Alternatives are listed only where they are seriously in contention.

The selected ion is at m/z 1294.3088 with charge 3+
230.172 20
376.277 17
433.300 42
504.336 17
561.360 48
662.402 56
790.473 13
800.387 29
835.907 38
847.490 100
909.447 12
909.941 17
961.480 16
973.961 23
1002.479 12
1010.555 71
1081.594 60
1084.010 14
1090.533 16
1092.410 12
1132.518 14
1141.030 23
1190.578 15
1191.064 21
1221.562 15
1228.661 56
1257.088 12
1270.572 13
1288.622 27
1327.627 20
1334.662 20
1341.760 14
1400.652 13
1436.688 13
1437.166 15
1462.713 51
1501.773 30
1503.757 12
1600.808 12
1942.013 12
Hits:
* QVYRDIGEEMLQHAFEGYNVC(cam)IFAYGQTGAGK(tmt)	fairly confident
Modifications: carbamidomethylation on C21 and a TMT 6/10/11-plex tag on K32
Calculated mass: 3879.8552 Da
Precursor mass error: +12.7 ppm
Matched intensity: 88%
Cleavages seen: 24 of 31
Residues the ladder does not order: Q1-E8
Fragment assignments:
* 376.277 = y1
* 433.300 = y2
* 504.336 = y3
* 561.360 = y4
* 662.402 = y5
* 790.473 = y6
* 847.490 = y7
* 1010.555 = y8
* 1081.594 = y9
* 1228.661 = y10
* 1341.760 = y11
* 1501.773 = y12
* 961.480 = b8
* 1090.533 = b9
* 1221.562 = b10
* 1334.662 = b11
* 1462.713 = b12
* 800.387 = b13++
* 835.907 = b14++
* 909.447 = b15++
* 973.961 = b16++
* 1002.479 = b17++
* 1084.010 = b18++
* 1141.030 = b19++
* 1190.578 = b20++
* 1270.572 = b21++
* 1400.652 = b23++
* 1132.518 = b19-NH3++
* 1288.622 = precursor-NH3+++
* 230.172 = intact tag
* 909.941 = b15++ iso1

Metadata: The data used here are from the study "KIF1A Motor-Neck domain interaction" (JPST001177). organism=Sus scrofa. Protein painting of KIF1A motor-neck constructs, tryptic digestion, TMT labelling, LC-MS/MS on an LTQ Orbitrap Velos. enzyme=trypsin. Fragmentation was carried out by HCD, with LTQ Orbitrap Velos as the instrument.